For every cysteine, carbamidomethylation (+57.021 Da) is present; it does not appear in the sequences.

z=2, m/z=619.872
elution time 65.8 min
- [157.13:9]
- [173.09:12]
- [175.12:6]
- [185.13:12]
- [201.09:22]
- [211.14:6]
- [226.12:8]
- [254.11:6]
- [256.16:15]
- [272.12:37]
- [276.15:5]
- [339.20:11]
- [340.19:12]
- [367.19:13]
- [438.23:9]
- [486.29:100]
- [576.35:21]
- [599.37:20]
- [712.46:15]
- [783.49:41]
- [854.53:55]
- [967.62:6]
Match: EAALAALLPLQ[Deamidated]K [0.99]
Chemical formula: C57H99N13O17
Calculated mass: 1237.7282 Da
Share of listed intensity explained: 89%
Bond coverage: 8 of 11
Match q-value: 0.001
Observed mass: 1237.729 Da
Order taken from the database: E1-A2, P9-L10, Q11-K12
Annotation: [(157.13, "internal AL-CO"), (173.09, "a2"), (185.13, "internal AL"), (201.09, "b2"), (211.14, "internal LP"), (254.11, "b3-H2O"), (256.16, "internal AAL"), (272.12, "b3"), (276.15, "y2"), (340.19, "internal PLQ[Deamidated]"), (367.19, "b4-H2O"), (438.23, "b5-H2O"), (486.29, "y4"), (599.37, "y5"), (712.46, "y6"), (783.49, "y7"), (854.53, "y8"), (967.62, "y9")]

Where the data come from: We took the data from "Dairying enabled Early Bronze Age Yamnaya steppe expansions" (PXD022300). The sample: organism: Homo sapiens; material: dental calculus (ancient). Protease: trypsin. Spectrometer: Q Exactive HF.